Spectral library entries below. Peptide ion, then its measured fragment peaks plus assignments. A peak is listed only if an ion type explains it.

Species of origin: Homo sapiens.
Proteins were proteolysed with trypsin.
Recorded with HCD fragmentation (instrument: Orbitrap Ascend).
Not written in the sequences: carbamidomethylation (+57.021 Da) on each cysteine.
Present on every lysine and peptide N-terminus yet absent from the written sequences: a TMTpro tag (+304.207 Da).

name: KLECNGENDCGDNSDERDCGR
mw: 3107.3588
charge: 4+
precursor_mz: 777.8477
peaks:
(158.092;9) <y1-NH3>
(175.119;24) <y1>
(232.141;12) <y2>
(332.153;16) <y5^2>
(369.262;14) <b1^2>
(392.171;100) <y3>
(396.675;96) <y6^2>
(490.325;23) <b3^2>
(507.198;29) <y4>
(546.212;14) <y9-NH3^2>
(554.725;97) <y9^2>
(570.340;10) <b4^2>
(627.363;13) <b5^2>
(655.872;12) <b6^2>
(720.393;13) <b7^2>
(720.765;83) <y12^2>
(773.590;15) <p-NH3^4>
(775.315;17) <y6-NH3>
(792.341;29) <y6>
(834.929;23) <b9^2>
(835.299;15) <y14^2>
(890.342;11) <y7-NH3>
(906.405;12) <b18^3>
(1000.970;13) <b12^2>
(1065.367;16) <y18^2>
(1091.417;11) <y9-NH3>
(1108.445;14) <y9>
(1440.525;12) <y12>
Est. probability: 0.99

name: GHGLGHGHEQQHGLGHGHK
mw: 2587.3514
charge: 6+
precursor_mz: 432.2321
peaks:
(110.071;100) <Imm-H>
(167.093;12) <int(HG-CO)>
(195.088;10) <int(HG)>
(250.152;10) <b2^2>
(278.662;3) <b3^2>
(294.694;9) <y2^2>
(305.215;7) <intact tag>
(323.204;5) <y3^2>
(362.236;16) <b1>
(396.206;5) <b9^3>
(451.320;31) <y1>
(505.297;6) <y7^2>
(546.273;5) <b13^3>
(556.316;4) <b3>
(573.827;3) <y8^2>
(575.968;4) <y13^3>
(669.405;3) <b4>
(726.421;5) <b5>
Est. probability: 0.99